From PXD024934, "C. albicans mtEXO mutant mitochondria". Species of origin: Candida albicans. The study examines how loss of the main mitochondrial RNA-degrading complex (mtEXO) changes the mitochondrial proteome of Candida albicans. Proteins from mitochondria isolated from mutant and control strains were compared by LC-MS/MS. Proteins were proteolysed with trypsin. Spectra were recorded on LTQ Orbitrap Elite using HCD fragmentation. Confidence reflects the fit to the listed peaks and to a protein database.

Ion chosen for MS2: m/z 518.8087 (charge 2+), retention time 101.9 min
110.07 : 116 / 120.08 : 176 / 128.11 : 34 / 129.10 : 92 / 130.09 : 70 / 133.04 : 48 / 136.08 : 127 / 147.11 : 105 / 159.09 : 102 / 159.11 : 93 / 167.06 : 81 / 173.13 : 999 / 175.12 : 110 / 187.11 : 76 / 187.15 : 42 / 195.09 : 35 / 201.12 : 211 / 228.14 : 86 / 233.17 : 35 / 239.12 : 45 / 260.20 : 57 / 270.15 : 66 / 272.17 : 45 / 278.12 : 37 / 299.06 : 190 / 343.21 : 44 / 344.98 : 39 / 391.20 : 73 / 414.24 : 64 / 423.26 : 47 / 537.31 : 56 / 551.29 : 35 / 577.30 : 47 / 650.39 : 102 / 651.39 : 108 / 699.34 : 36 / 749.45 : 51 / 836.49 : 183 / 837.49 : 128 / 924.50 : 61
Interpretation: SLSVLNYIK
Chance of being right: 99%
Alternatives: n/a
Formula: C48H81N11O14
Theoretical neutral mass: 1035.5964 Da
Precursor error: +6.2 ppm
Matched intensity: 61%
Bonds covered: 7 of 8
Protein match: Nicotinamide-nucleotide adenylyltransferase (CAALFM_C113270WA, Q5AL24)
Location: 134-142
Species: Candida albicans
Measured neutral mass: 1035.603 Da
Order taken from the database: S1-L2
Fragment annotation:
m/z 173.13: a2
m/z 201.12: b2
m/z 836.49: y7
m/z 136.08: imm Y
m/z 147.11: y1
m/z 650.39: y5
m/z 159.11: int SV-CO
m/z 129.10: y1-H2O
m/z 228.14: int LN
m/z 187.11: int SV
m/z 391.20: int LNY
m/z 130.09: y1-NH3
m/z 270.15: b3-H2O
m/z 260.20: y2
m/z 537.31: y4
m/z 749.45: y6
m/z 423.26: y3
m/z 278.12: int NY